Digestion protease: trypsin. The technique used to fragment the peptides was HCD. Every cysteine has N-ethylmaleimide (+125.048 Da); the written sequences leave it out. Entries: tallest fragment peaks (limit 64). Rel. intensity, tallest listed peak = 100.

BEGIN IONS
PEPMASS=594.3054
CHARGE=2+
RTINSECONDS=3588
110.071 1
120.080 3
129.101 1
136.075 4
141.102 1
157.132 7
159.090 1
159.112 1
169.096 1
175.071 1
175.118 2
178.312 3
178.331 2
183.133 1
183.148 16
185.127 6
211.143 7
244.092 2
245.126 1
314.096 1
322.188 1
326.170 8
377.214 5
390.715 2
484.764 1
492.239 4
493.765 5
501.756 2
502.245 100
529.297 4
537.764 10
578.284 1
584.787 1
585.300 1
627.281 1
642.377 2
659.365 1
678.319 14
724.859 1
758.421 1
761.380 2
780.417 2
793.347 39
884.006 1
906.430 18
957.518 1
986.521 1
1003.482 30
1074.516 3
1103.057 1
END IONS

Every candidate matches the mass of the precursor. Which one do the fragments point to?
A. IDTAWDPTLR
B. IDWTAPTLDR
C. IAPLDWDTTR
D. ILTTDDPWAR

Candidate C: IAPLDWDTTR. Matches (b and y ions) = 3 for A, 3 for B, 11 for C and 4 for D.

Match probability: 0.99
Peak identities: AP-CO internal 141.102; a2 157.132; imm W 159.090; AP internal 169.096; y1 175.118; PL-CO internal 183.148; b2 185.127; PL internal 211.143; PLD internal 326.170; y3 377.214; y4 492.239; y8++ 502.245; y9++ 537.764; prec-H2O++ 585.300; PLDWD internal 627.281; y5 678.319; y6 793.347; y7 906.430; y8 1003.482; y9 1074.516